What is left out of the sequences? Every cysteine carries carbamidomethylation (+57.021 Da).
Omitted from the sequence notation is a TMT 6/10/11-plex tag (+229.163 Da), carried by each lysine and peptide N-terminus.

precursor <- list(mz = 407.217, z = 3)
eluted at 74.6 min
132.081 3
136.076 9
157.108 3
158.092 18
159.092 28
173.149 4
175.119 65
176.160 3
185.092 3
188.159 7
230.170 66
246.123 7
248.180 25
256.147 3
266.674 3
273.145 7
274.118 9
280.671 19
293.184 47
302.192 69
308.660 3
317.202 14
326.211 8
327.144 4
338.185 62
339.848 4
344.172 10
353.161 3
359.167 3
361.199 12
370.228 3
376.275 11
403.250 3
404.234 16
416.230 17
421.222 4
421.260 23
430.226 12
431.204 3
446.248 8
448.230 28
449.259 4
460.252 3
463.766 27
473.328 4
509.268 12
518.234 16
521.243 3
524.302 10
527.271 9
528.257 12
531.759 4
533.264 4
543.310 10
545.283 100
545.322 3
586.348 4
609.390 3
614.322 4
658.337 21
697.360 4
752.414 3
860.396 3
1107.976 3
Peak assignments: 175.119: y1 | 361.199: y2 | 448.230: y3 | 545.283: y4 | 273.145: y4(2+) | 317.202: b1 | 404.234: b2 | 280.671: b3(2+) | 338.185: b4(2+) | 430.226: b6(2+) | 157.108: y1-18 | 158.092: y1-17 | 344.172: y2-17 | 431.204: y3-17 | 527.271: y4-18 | 528.257: y4-17 | 543.310: b3-17 | 658.337: b4-17 | 421.222: b6-18(2+) | 185.092: internal-PS | 246.123: internal-SW-28 | 274.118: internal-SW | 359.167: internal-SRD | 159.092: Imm-W | 230.170: whole tag
Best candidate: SSRDPSWR
Probability: 0.99
Chemical formula: C49[13C]4H83N16[15N]O16; Protein match: Mesothelin (MSLN, Q13421); Location: 275-282; Precursor neutral mass: 1218.629 Da

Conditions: The sample material stems from Homo sapiens. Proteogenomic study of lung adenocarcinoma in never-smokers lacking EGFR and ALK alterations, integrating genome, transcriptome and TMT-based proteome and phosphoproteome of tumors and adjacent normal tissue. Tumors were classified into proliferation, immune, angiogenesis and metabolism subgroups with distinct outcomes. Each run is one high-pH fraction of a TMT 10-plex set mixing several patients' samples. Recorded for this sample: material: lung tissue; clinical group: never-smoker lung adenocarcinoma without EGFR or ALK alteration; extract: tryptic peptides, high-pH reversed-phase fraction, global proteome; fraction: 1. Digestion was done with trypsin. For these measurements the instrument was Q Exactive and fragmentation was done by HCD.